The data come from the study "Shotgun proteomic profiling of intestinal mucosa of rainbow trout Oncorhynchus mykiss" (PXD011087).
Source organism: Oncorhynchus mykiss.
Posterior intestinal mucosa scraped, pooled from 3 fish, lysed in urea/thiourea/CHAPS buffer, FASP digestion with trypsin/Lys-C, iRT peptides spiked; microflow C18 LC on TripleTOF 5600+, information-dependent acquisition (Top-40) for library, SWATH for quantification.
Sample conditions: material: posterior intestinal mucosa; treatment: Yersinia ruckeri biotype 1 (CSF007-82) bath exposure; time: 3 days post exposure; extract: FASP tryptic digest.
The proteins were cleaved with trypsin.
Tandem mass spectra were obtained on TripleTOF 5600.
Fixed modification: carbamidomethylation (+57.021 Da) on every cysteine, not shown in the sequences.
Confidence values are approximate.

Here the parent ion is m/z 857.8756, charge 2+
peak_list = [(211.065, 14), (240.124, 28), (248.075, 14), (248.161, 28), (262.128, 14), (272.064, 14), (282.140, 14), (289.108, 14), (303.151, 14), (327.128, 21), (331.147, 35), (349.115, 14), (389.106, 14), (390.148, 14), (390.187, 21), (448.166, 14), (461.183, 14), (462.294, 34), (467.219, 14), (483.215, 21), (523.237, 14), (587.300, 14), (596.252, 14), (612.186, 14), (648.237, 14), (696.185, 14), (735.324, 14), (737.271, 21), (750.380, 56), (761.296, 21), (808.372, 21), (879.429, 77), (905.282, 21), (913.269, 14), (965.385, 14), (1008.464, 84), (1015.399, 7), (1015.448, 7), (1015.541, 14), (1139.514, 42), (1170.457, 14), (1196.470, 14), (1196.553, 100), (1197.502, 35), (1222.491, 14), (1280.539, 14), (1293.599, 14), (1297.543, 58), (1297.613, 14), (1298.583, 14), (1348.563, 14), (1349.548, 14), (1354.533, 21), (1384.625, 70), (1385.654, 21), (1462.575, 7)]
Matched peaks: 248.161: y2 +TK; 462.294: y4 +TL; 750.380: y6 +CQ; 879.429: y7 +E; 1008.464: y8 +E; 1139.514: y9 +M; 1196.553: y10 +G; 1384.625: y12 +ST; 331.147: b3 +VAC; 965.385: b9; 1354.533: b12 +CQT; 1280.539: y11-NH3; 303.151: a3; 390.148: int. CQT
Peptide candidates: {"VACSTGMEECQTLTK": "99%"}
Mods: only the fixed ones
Matched intensity: 46%
Cleavages seen: 9 of 14
Neutral mass: 1713.737 Da